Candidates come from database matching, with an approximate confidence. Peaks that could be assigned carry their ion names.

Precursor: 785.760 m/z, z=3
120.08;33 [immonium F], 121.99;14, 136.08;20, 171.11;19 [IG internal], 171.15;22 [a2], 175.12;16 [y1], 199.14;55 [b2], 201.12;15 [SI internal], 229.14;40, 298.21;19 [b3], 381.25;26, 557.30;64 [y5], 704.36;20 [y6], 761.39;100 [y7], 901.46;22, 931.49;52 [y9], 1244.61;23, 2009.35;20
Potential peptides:
* VVVSIGENSLLGANAGLGFPLGDR 0.90
Modified residues: none
Elemental formula: C104H171N29O33
Theoretical neutral mass: 2354.2594 Da
Backbone bonds with an ion: 7 of 23
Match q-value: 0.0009
Protein match: 2,3,4,5-tetrahydropyridine-2,6-dicarboxylate N-succinyltransferase (dapD, Q9KPN7)
Organism: Vibrio cholerae
Observed mass: 2354.258 Da
Stretches of unproven order: S4-A15, G16-L17, P20-D23

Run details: The sample originates from Vibrio cholerae O1 biovar El Tor str. N16961. Anti-FLAG co-immunoprecipitation from mid-log LB cultures; SP3 cleanup, reduction, alkylation, trypsin digestion; nanoLC on Acclaim PepMap C18 (50 cm) coupled to Q Exactive Plus; Proteome Discoverer SequestHT search. Experimental condition: material: cell lysate immunoprecipitate; genotype: wild type with SPA-tagged vcdP over-expression plasmid; treatment: anti-FLAG pull-down; medium: LB; time: mid-log phase. The protease used was trypsin. Spectra were acquired by HCD fragmentation; the instrument was Q Exactive Plus.